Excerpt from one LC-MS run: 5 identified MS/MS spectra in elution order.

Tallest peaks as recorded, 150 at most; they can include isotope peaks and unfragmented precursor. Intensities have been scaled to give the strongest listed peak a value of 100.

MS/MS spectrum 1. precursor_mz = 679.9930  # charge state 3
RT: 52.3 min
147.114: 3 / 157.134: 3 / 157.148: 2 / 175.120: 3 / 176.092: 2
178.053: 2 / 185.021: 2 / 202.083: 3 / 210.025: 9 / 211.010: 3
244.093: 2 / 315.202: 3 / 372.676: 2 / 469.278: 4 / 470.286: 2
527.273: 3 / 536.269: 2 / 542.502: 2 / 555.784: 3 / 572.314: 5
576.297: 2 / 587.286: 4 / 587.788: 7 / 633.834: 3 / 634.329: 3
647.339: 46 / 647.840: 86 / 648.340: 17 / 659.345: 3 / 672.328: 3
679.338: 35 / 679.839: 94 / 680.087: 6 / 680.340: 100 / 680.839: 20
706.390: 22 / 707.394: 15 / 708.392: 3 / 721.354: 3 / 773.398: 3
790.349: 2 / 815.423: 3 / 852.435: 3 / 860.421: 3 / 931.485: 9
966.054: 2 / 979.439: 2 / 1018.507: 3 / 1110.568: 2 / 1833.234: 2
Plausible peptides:
1. RSSGAISNSC(cam)SPLNATSGSGK - 0.90
Elemental formula: C79H136N28O33S
Marked peaks: y1 (147.114) | y6 (536.269) | b6 (572.314) | b7 (659.345) | y8 (721.354) | b8 (773.398) | b9 (860.421) | y10 (931.485) | y11 (1018.507)

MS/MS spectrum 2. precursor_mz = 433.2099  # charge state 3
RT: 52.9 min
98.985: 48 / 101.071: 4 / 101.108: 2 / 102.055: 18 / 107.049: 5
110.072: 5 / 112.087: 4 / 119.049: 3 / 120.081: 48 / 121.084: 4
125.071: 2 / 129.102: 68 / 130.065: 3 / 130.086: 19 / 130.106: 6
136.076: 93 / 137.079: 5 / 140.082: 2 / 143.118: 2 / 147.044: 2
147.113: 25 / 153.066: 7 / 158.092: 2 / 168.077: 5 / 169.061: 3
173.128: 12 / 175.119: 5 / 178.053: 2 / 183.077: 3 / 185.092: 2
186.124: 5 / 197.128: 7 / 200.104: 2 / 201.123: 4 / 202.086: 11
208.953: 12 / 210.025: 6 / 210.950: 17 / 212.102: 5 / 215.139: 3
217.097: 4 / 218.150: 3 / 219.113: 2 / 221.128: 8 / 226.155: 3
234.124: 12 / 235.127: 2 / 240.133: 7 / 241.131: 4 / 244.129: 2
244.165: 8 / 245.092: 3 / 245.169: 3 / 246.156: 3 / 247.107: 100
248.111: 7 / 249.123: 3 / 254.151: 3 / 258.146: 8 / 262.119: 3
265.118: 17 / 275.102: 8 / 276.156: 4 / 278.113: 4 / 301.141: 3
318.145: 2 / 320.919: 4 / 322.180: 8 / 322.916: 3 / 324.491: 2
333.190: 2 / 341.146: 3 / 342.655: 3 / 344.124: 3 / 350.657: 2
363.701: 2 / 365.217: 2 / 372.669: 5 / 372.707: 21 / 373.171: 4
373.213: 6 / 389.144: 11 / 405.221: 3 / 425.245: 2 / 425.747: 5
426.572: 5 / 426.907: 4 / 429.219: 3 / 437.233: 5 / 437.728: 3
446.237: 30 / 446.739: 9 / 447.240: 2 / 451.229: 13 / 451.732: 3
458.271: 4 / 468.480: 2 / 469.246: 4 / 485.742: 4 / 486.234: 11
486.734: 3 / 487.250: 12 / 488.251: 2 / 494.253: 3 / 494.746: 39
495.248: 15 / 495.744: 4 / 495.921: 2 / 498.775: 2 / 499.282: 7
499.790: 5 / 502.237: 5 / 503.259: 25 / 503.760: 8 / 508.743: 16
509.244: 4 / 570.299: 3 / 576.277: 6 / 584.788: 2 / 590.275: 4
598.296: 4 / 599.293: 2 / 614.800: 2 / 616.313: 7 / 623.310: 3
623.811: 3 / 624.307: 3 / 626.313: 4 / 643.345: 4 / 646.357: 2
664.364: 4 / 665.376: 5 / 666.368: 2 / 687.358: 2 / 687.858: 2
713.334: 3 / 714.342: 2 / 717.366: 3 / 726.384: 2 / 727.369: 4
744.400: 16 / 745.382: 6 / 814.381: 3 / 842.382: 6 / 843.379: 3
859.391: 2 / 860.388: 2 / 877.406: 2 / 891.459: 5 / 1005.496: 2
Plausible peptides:
1. EYNFTRPNEK - 0.99
Elemental formula: C57H84N16O19
Marked peaks: imm(K) (101.108) | a1 (102.055) | imm(R-NH3) (112.087) | imm(F) (120.081) | imm(F) M+1 (121.084) | y1-H2O (129.102) | y1-NH3 (130.086) | y1-H2O M+1 (130.106) | imm(Y) (136.076) | imm(Y) M+1 (137.079) | y1 (147.113) | internal PN (212.102) | internal FT-CO (221.128) | internal NF-CO (234.124) | internal NF-CO M+1 (235.127) | y4^2 (244.129) | internal FT (249.123) | y2-H2O (258.146) | internal NF (262.119) | a2 (265.118) | b2-H2O (275.102) | y2 (276.156) | internal YN (278.113) | y5^2 (322.180) | internal PNE (341.146) | y6-H2O^2 (363.701) | y6^2 (372.707) | y6^2 M+1 (373.213) | b3-H2O (389.144) | internal FTR (405.221) | y7-H2O^2 (437.233) | y7-NH3^2 (437.728) | y7^2 (446.237) | y7^2 M+1 (446.739) | y7^2 M+2 (447.240) | y4 (487.250) | y4 M+1 (488.251) | y8-H2O^2 (494.253) | y8-NH3^2 (494.746) | y8-NH3^2 M+1 (495.248) | y8^2 (503.259) | y8^2 M+1 (503.760) | y9-NH3^2 (576.277) | y9^2 (584.788) | y5 (643.345) | y6-H2O (726.384) | y6-NH3 (727.369) | y6 (744.400) | y7 (891.459)

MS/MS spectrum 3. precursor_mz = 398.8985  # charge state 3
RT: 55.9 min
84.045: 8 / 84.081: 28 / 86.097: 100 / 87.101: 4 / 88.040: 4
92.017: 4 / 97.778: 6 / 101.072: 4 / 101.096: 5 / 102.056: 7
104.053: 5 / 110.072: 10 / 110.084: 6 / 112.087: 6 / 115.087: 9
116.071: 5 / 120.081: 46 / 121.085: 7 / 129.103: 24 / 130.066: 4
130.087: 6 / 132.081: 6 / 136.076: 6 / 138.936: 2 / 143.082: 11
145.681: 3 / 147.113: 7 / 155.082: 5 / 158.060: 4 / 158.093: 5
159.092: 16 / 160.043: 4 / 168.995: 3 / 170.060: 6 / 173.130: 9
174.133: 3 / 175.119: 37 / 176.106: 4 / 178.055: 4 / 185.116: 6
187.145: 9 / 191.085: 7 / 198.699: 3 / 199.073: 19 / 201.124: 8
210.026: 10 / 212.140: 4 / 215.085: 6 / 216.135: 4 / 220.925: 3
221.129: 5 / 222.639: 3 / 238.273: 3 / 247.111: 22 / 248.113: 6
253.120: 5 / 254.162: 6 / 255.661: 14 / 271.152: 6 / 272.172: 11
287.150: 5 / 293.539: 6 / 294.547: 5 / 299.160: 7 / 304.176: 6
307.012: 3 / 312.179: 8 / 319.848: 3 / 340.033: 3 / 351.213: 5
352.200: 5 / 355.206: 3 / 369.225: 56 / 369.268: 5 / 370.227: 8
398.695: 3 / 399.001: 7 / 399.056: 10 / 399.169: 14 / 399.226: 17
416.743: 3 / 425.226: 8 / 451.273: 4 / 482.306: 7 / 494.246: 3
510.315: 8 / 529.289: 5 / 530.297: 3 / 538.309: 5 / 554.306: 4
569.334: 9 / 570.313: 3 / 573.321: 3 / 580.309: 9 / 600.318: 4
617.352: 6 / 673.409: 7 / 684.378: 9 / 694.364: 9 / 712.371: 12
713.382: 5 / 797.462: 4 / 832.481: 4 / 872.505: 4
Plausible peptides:
1. GGRPGLSSLPPR selected as M+1 - 0.90
Elemental formula: C51H88N18O15
Marked peaks: imm(L/I) (86.097) | imm(L/I) M+1 (87.101) | imm(R-NH3) (112.087) | y1-NH3 (158.093) | y1 (175.119) | y3^2 (185.116) | y2-H2O (254.162) | b3 (271.152) | y2 (272.172) | y3-H2O (351.213) | y3-NH3 (352.200) | y3 (369.225) | y3 M+1 (370.227) | b5 (425.226) | y4 (482.306) | a6 (510.315) | b6 (538.309) | y5 (569.334) | a8 (684.378) | b8-H2O (694.364) | b8 (712.371)

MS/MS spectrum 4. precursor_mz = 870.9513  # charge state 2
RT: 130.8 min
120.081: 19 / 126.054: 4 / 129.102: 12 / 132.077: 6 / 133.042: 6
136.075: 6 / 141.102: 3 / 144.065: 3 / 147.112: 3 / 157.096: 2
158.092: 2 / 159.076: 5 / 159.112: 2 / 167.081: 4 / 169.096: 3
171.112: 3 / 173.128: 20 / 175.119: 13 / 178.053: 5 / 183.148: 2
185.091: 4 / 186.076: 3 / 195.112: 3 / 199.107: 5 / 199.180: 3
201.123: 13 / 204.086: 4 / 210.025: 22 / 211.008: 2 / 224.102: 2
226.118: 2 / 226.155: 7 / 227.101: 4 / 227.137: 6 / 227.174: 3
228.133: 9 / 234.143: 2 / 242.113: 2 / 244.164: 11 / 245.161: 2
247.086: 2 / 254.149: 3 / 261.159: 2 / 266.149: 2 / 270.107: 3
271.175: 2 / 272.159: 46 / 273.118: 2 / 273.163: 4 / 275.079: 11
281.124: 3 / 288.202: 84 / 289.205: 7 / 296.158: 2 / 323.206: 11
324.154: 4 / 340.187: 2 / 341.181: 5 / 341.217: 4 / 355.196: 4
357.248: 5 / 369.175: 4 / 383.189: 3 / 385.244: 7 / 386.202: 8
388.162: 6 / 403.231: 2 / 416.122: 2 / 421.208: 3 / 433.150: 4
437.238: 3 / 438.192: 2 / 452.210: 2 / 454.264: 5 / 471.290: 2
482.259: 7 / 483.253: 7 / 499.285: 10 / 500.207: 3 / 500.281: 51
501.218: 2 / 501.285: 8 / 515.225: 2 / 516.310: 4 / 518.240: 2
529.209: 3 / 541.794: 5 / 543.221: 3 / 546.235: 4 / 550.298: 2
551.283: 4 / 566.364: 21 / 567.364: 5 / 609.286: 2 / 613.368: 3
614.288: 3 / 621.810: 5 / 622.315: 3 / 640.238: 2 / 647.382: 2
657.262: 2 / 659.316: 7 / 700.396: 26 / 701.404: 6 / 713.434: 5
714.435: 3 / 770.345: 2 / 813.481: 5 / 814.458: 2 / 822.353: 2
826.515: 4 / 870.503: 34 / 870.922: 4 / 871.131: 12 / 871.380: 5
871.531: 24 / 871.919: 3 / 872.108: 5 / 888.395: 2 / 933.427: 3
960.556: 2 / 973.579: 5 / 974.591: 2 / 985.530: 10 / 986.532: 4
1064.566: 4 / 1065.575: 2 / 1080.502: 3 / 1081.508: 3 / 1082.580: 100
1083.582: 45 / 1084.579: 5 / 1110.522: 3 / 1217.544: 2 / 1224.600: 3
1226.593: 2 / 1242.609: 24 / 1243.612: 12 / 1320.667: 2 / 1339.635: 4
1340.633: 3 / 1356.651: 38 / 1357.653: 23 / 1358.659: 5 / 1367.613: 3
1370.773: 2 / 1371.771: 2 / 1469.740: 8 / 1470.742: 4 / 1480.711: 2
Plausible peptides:
1. TGIINC(cam)PDGISIPDLR - 0.99
Elemental formula: C74H125N21O25S
Marked peaks: imm(C(cam)) (133.042) | y1-NH3 (158.092) | b2 (159.076) | internal GI (171.112) | internal IS-CO (173.128) | y1 (175.119) | internal II-CO (199.180) | internal IS (201.123) | internal II (227.174) | internal IN (228.133) | a3 (244.164) | internal NC(cam)-CO (247.086) | b3-H2O (254.149) | internal PDG (270.107) | y2-NH3 (271.175) | b3 (272.159) | b3 M+1 (273.163) | internal NC(cam) (275.079) | y2 (288.202) | y2 M+1 (289.205) | internal IIN (341.217) | a4 (357.248) | internal PDGI (383.189) | b4 (385.244) | y3-NH3 (386.202) | internal INC(cam) (388.162) | y3 (403.231) | a5 (471.290) | b5-NH3 (482.259) | y4-NH3 (483.253) | b5 (499.285) | y4 (500.281) | y4 M+1 (501.285) | y10^2 (541.794) | y5 (613.368) | y11^2 (621.810) | y11^2 M+1 (622.315) | b6 (659.316) | y6 (700.396) | y6 M+1 (701.404) | y7 (813.481) | y9 (985.530) | y9 M+1 (986.532) | y10-H2O (1064.566) | y10-H2O M+1 (1065.575) | y10 (1082.580) | y10 M+1 (1083.582) | y10 M+2 (1084.579) | b11-H2O (1110.522) | y11 (1242.609) | y11 M+1 (1243.612) | b13-H2O (1320.667) | y12-NH3 (1339.635) | y12-NH3 M+1 (1340.633) | y12 (1356.651) | y12 M+1 (1357.653) | y12 M+2 (1358.659) | y13 (1469.740) | y13 M+1 (1470.742)

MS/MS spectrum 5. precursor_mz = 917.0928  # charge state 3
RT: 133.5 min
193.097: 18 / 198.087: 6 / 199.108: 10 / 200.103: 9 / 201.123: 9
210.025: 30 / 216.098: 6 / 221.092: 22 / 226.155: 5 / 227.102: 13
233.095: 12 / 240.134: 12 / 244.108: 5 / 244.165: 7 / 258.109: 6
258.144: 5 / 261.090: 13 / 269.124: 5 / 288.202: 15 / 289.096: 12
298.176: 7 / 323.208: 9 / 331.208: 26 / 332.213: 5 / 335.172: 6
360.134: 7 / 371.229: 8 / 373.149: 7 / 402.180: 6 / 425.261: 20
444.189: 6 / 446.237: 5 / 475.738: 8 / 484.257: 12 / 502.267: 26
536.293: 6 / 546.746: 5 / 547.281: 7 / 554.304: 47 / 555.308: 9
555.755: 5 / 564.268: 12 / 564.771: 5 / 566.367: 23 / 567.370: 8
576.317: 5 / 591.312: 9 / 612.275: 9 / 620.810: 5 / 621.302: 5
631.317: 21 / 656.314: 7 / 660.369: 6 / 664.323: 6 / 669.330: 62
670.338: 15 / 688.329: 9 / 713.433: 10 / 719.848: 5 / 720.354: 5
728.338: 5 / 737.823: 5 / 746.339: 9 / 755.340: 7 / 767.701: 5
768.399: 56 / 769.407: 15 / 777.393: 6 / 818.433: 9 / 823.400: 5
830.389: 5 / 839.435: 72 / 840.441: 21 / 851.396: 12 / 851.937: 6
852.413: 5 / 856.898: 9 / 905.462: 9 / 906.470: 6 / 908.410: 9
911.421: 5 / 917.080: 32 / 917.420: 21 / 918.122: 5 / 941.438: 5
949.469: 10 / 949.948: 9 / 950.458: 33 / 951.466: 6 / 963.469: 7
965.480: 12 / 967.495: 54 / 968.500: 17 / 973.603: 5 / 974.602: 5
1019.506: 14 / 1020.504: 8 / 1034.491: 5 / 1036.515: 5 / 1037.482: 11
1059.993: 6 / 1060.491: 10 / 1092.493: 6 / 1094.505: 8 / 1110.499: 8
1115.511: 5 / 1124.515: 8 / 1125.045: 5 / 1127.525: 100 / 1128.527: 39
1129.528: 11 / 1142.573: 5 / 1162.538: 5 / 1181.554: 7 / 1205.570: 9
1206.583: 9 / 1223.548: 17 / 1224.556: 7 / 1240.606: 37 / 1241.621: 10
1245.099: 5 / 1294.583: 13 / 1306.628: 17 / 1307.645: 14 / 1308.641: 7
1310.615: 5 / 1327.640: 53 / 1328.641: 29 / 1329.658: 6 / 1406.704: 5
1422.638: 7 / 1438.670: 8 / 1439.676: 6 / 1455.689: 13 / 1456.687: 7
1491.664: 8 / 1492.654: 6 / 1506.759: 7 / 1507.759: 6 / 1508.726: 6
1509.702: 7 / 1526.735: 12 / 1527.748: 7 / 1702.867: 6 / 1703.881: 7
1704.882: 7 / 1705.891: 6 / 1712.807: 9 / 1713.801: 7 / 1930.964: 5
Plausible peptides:
1. MEKLEGYWGEAQSLC(cam)QAVDEHLR - 0.99
Elemental formula: C118H181N33O39S2
Marked peaks: internal GY-CO (193.097) | internal QS-H2O (198.087) | internal AQ (200.103) | internal SL (201.123) | internal QS (216.098) | internal GY (221.092) | a2 (233.095) | internal EK-H2O (240.134) | internal WG (244.108) | internal GEA (258.109) | internal EK (258.144) | b2 (261.090) | y2 (288.202) | internal C(cam)Q (289.096) | y5^2 (335.172) | internal C(cam)QA (360.134) | internal EKL (371.229) | internal WGE (373.149) | internal LC(cam)Q (402.180) | y3 (425.261) | internal WGEA (444.189) | y8-NH3^2 (475.738) | y8^2 (484.257) | b4 (502.267) | y4-H2O (536.293) | y4 (554.304) | y4 M+1 (555.308) | y9-NH3^2 (555.755) | y9^2 (564.268) | y9^2 M+1 (564.771) | b10^2 (612.275) | y10^2 (620.810) | b5 (631.317) | y11^2 (664.323) | y5 (669.330) | y5 M+1 (670.338) | b6 (688.329) | y12-NH3^2 (719.848) | y12-NH3^2 M+1 (720.354) | b13-H2O^2 (746.339) | b13^2 (755.340) | y6 (768.399) | y6 M+1 (769.407) | a7 (823.400) | y7 (839.435) | y7 M+1 (840.441) | b7 (851.396) | y15^2 (856.898) | precursor-NH3^3 (911.421) | y16-NH3^2 (941.438) | y8-H2O (949.469) | y16^2 (949.948) | y8-NH3 (950.458) | y8-NH3 M+1 (951.466) | y8 (967.495) | y8 M+1 (968.500) | b8 (1037.482) | y18^2 (1059.993) | y18^2 M+1 (1060.491) | b9 (1094.505) | y9-NH3 (1110.499) | y19-H2O^2 (1115.511) | y19^2 (1124.515) | y9 (1127.525) | y9 M+1 (1128.527) | y9 M+2 (1129.528) | b10 (1223.548) | b10 M+1 (1224.556) | y10 (1240.606) | y21^2 (1245.099) | b11 (1294.583) | y11-NH3 (1310.615) | y11 (1327.640) | y11 M+1 (1328.641) | b12 (1422.638) | y12-NH3 (1438.670) | y12-NH3 M+1 (1439.676) | y12 (1455.689) | y12 M+1 (1456.687) | b13-H2O (1491.664) | b13-H2O M+1 (1492.654) | y13-H2O (1508.726) | y13-NH3 (1509.702) | y13 (1526.735) | y13 M+1 (1527.748) | y15 (1712.807) | y15 M+1 (1713.801)

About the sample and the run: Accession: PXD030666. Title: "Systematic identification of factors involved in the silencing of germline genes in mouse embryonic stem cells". Sample organism: Mus musculus. The sample was digested using trypsin. Acquired on Q Exactive Plus.